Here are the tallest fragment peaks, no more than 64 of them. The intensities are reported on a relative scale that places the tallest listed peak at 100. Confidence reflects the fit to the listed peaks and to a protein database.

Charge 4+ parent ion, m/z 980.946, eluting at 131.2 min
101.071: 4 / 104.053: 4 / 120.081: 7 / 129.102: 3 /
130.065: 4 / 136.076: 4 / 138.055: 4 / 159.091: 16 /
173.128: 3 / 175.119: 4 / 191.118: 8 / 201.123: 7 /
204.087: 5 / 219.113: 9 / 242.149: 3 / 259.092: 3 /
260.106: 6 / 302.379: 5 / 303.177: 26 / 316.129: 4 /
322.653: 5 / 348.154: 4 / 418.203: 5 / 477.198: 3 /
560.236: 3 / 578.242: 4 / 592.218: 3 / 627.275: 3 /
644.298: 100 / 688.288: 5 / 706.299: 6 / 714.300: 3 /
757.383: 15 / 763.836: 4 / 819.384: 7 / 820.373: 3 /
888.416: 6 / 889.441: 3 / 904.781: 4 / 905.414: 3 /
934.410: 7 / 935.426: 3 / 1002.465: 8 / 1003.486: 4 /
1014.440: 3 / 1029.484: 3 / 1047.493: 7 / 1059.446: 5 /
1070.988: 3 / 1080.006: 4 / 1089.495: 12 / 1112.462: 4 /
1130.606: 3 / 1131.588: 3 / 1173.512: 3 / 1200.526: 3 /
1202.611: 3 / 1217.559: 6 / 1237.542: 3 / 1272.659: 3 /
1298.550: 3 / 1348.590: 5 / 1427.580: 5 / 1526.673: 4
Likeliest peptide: AFEETQIDIPGGGSHGGSSMSLWEVMQSNMIPEDQR
How sure: high, 99%
Alternative assignments: nothing close
Molecular formula: C165H254N46O59S3
Calculated mass: 3919.7451 Da
Matched intensity: 79%
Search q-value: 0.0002
Peak labels: 175.119 -> y1, 303.177 -> y2, 418.203 -> y3, 644.298 -> y5, 322.653 -> y5++, 757.383 -> y6, 888.416 -> y7, 1002.465 -> y8, 1089.495 -> y9, 1217.559 -> y10, 1348.590 -> y11, 219.113 -> b2, 348.154 -> b3, 477.198 -> b4, 578.242 -> b5, 706.299 -> b6, 819.384 -> b7, 934.410 -> b8, 1047.493 -> b9, 1237.542 -> b24++, 627.275 -> y5-NH3, 1200.526 -> y10-NH3, 560.236 -> b5-H2O, 688.288 -> b6-H2O, 1029.484 -> b9-H2O, 905.414 -> b19-H2O++, 1014.440 -> b21-H2O++, 1070.988 -> b22-H2O++, 191.118 -> a2, 173.128 -> int SL-CO, 201.123 -> int SL, 242.149 -> int QI, 259.092 -> int EE, 260.106 -> int MQ, 316.129 -> int WE, 101.071 -> imm Q, 104.053 -> imm M, 120.081 -> imm F, 159.091 -> imm W, 935.426 -> b8 isotope

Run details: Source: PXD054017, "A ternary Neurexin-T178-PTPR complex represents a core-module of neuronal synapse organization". The study's record names Mus musculus and Rattus norvegicus. Sample details: material: brain membrane fraction; treatment: none (input membranes); method: Q Exactive HF-X, HCD top25. Protease used: trypsin. Note that fragmentation was by HCD.